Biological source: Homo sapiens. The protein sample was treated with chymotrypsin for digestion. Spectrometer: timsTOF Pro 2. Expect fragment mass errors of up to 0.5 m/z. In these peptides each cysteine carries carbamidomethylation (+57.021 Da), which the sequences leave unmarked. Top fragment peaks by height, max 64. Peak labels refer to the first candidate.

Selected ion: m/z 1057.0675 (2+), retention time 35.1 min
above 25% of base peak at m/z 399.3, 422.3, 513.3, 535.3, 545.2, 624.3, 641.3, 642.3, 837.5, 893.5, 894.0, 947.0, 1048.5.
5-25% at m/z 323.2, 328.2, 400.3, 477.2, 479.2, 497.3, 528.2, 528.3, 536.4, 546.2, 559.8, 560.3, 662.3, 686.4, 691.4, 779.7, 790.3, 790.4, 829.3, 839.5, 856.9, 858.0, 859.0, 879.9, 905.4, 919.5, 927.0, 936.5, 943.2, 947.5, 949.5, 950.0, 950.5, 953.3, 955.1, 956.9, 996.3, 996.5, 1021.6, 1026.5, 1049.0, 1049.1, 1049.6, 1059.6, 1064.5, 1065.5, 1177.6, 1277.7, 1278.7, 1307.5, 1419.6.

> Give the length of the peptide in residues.
Its length is 21 residues.

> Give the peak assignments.
y4 (422.3) | y5 (535.3) | y7 (691.4) | y10 (949.5) | y11 (1064.5) | y12 (1177.6) | y17^2 (858.0) | y18^2 (893.5) | y19^2 (950.0) | b3 (328.2) | b4 (399.3) | b5 (513.3) | b6 (641.3) | b8 (837.5) | b9 (936.5) | b6-17 (624.3) | b9-17 (919.5) | precursor-18^2 (1048.5) | b4 13C (400.3) | y5 13C (536.4) | b6 13C (642.3)

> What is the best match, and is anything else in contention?
DVIANQPVVIDNGSGVIKAGF, confident

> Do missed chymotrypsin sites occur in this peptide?
No, none.

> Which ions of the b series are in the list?
b3, b4, b5, b6, b8 and b9.

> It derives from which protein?
Alpha-centractin (ACTR1A, P61163), residues 5 to 25.